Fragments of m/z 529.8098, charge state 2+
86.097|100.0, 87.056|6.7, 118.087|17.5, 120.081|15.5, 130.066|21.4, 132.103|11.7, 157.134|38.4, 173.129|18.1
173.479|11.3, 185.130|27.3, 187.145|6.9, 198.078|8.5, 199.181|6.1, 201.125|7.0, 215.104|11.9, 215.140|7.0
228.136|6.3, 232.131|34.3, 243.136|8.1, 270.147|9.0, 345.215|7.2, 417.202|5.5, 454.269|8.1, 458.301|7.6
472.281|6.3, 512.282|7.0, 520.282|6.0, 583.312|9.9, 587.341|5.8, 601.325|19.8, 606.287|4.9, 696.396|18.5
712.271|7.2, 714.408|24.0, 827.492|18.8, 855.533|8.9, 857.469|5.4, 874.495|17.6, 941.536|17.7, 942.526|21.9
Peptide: ALSSLELLNV (prob. 0.99)
Modifications: none | Monoisotopic mass: 1057.6019 Da | Mass error: +2.9 ppm | Backbone bonds with an ion: 6 of 9 | Protein match: Myb-binding protein 1A (MYBBP1A, Q9BQG0) | Residues: 1082-1091 | Neutral mass: 1057.605 Da
Interpreted peaks: 86.097 L/I immonium, 157.134 a(2), 232.131 y(2), 185.130 b(2), 714.408 b(7), 601.325 b(6), 827.492 b(8), 696.396 b(7)-H2O, 173.129 internal LS-CO, 941.536 b(9), 874.495 y(8), 118.087 y(1), 215.104 y(2)-NH3, 583.312 b(6)-H2O, 454.269 b(5)-H2O, 243.136 internal LE, 458.301 y(4), 345.215 y(3), 201.125 internal LS, 215.140 internal LE-CO, 87.056 N immonium, 472.281 b(5), 228.136 internal LN, 587.341 y(5), 417.202 internal SSLE, 857.469 y(8)-NH3

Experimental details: The sample was prepared from Homo sapiens. No enzymatic digestion preceded the measurement of these peptides. Mass spectrometer: Orbitrap Fusion.